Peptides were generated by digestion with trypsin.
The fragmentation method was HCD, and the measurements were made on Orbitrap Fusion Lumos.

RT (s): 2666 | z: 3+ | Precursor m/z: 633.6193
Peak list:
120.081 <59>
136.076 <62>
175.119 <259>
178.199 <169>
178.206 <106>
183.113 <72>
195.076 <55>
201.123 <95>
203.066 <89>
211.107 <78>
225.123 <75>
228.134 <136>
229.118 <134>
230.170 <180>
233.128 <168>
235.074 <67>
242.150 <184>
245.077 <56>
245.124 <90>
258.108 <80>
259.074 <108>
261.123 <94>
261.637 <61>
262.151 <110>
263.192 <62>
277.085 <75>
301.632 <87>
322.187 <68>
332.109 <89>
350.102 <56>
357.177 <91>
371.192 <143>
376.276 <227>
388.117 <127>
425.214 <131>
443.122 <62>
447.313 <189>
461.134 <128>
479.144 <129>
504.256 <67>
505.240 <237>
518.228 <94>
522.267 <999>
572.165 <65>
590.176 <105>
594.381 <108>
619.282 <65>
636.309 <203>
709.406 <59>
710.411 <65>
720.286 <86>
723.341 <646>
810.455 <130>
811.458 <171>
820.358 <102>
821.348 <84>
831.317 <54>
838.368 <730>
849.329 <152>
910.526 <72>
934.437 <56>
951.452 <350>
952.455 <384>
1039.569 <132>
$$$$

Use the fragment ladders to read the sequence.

In neutral form, the 3+ precursor at m/z 633.6193 has a mass of 1897.836 Da.

For the y series, read from the C-terminus and start from water plus a proton (19.018):
y1 175.119: +156.101 = R
y2 262.151: +87.032 = S
y3 425.214: +163.063 = Y
y4 522.267: +97.053 = P
y5 636.309: +114.042 = N
y6 723.341: +87.032 = S
y7 838.368: +115.027 = D
y8 951.452: +113.084 = L/I
How far from the last y ion to MH+? 947.39 = a stretch that the mass alone does not identify

b series (read from the N-terminus; start 1.007, a proton):
b2 242.150: +241.143 = a gap that fits L/I + Q (order open)
b3 371.192: +129.042 = E
b4 518.228: +147.036 = M(+15.99)
b6 720.286: +202.058 = a gap that fits A + M, or D + S (order open)
b7 849.329: +129.043 = E

The complement of y 951.452 lies 99.07 from b 849.329: V

These steps get as far as [241.143]EM[Oxidation][202.058]EVLDSNPYSR, leaving the gaps open. Each L may be isoleucine.

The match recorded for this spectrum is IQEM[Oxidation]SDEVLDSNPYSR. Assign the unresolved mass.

- IQ: calculated 241.143, observed 241.143
- SD: calculated 202.059, observed 202.058
Its calculated mass is 1897.836 Da, and the precursor gives 1897.836.

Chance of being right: 99%
Assignments:
136.076	immonium Y
175.119	y1
201.123	EV-CO internal
203.066	SD internal
211.107	EV-H2O internal
225.123	b2-NH3
229.118	EV internal
233.128	PY-CO internal
235.074	M[Oxidation]S internal
242.150	b2
245.077	DE internal
245.124	y2-NH3
258.108	QE internal
259.074	EM[Oxidation]-H2O internal
261.123	PY internal
261.637	y4++
262.151	y2
277.085	EM[Oxidation] internal
332.109	SDE internal
350.102	M[Oxidation]SD internal
371.192	b3
425.214	y3
479.144	EM[Oxidation]SD internal
504.256	y4-H2O
505.240	y4-NH3
518.228	b4
522.267	y4
619.282	y5-NH3
636.309	y5
720.286	b6
723.341	y6
820.358	y7-H2O
821.348	y7-NH3
831.317	b7-H2O
838.368	y7
849.329	b7
951.452	y8
952.455	y8 iso1